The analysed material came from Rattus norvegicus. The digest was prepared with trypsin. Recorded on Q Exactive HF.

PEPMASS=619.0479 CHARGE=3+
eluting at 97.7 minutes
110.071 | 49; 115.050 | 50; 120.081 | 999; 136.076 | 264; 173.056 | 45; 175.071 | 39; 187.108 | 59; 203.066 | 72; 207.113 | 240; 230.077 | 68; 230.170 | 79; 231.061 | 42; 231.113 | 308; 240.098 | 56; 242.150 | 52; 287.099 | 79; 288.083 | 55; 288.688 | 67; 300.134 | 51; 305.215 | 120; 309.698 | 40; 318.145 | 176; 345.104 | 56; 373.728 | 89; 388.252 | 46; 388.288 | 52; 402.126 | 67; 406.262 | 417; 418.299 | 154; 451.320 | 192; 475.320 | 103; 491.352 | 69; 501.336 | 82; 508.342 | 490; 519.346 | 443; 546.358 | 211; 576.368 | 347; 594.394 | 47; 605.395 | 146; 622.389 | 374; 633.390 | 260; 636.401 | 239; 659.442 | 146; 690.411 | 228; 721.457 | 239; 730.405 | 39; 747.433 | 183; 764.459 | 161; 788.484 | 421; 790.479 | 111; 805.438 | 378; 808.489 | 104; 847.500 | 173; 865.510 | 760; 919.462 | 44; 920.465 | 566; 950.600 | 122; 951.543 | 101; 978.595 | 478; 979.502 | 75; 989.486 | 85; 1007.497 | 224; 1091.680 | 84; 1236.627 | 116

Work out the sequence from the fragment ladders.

The uncharged mass of the precursor at m/z 619.0479 (3+) is 1854.122 Da.

From the C-terminus, the y series, with water plus one proton (19.018) as its origin:
y1 451.320: +432.302 = K(+304.21)
y2 508.342: +57.022 = G
y3 636.401: +128.059 = Q
y4 764.459: +128.058 = Q
The gap from the last y ion to the whole peptide (MH+) is 1090.67, which corresponds to an unresolved gap

b series (read from the N-terminus; start 1.007, a proton):
b1 418.299: +417.292 = L/I with the terminal +304.21
b2 475.320: +57.021 = G
b3 622.389: +147.069 = F
b4 721.457: +99.068 = V
b5 808.489: +87.032 = S
b6 865.510: +57.021 = G
b7 978.595: +113.085 = L/I
b8 1091.680: +113.085 = L/I

Record: peptide [TMTpro]-LGFVSGLIQQGK[TMTpro], matched; mass 1854.122 Da, calculated. Telling L from I takes more than these masses.

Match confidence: 0.99
Assigned peaks: 120.08: Imm-F, 865.51: b6, 508.34: y2, 978.60: b7, 622.39: b3, 636.40: y3, 721.46: b4, 451.32: y1, 747.43: y4-17, 847.50: b6-18, 764.46: y4, 418.30: b1, 950.60: a7, 305.22: tag ion, 790.48: b5-18, 808.49: b5, 475.32: b2, 1091.68: b8, 187.11: internal VS, 242.15: internal IQ, 594.39: a3